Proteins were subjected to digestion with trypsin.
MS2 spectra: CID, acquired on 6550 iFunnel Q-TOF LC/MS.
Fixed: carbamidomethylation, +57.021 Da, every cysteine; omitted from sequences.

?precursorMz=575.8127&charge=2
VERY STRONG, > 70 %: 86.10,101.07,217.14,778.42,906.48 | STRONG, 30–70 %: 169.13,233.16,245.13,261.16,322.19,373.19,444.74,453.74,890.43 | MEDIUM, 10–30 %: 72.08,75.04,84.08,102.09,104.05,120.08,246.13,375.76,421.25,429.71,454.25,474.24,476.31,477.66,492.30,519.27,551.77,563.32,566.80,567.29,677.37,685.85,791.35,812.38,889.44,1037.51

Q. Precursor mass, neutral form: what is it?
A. 1149.611 Da. Working: subtract the proton mass 1.00728 from the m/z, then multiply by 2.

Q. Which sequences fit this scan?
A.
#1 IMQTNAAVFR | 0.90

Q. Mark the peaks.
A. y2 = 322.19, y3 = 421.25, y4 = 492.30, y5 = 563.32, y6 = 677.37, y7 = 778.42, y8 = 906.48, y8++ = 453.74, y9 = 1037.51, y9++ = 519.27, b2 = 245.13, b3 = 373.19, b4 = 474.24, y8-NH3 = 889.44, y8-H2O++ = 444.74, b8-NH3 = 812.38, a2 = 217.14, p-H2O++ = 566.80, p-NH3++ = 567.29, V immonium = 72.08, L/I immonium = 86.10, Q immonium = 101.07, M immonium = 104.05, F immonium = 120.08